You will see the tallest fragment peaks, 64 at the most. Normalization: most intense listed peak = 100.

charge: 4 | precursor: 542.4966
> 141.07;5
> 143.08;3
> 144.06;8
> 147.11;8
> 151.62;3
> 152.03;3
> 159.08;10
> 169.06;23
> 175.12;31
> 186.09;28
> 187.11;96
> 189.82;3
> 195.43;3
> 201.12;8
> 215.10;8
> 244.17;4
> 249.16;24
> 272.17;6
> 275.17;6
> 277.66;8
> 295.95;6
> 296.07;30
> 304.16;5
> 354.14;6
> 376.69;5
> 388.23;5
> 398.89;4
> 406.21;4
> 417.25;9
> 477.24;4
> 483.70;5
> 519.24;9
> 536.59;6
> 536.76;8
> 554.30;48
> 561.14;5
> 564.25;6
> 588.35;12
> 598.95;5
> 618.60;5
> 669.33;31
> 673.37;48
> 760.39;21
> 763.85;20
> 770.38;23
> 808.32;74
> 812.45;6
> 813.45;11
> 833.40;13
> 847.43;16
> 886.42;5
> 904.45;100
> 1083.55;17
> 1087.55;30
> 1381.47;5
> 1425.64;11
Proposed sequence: DVTGSPRPGGDGEGDTN[Deamidated]HIER 0.90
Modified residues: deamidation on N17
Chemical formula: C86H135N29O37
Intensity explained: 30%
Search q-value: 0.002
Measured neutral mass: 2165.957 Da
Peak annotations: y1 (175.12), y2 (304.16), y3 (417.25), y4 (554.30), y4²⁺ (277.66), y5 (669.33), y6 (770.38), y17³⁺ (598.95), b2 (215.10), y6-H2O²⁺ (376.69), a2 (187.11)

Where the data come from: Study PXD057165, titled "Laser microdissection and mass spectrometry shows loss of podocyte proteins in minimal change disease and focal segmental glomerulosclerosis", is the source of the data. Taxonomy: Homo sapiens. Peptides were generated by digestion with trypsin. Spectrometer: Q Exactive.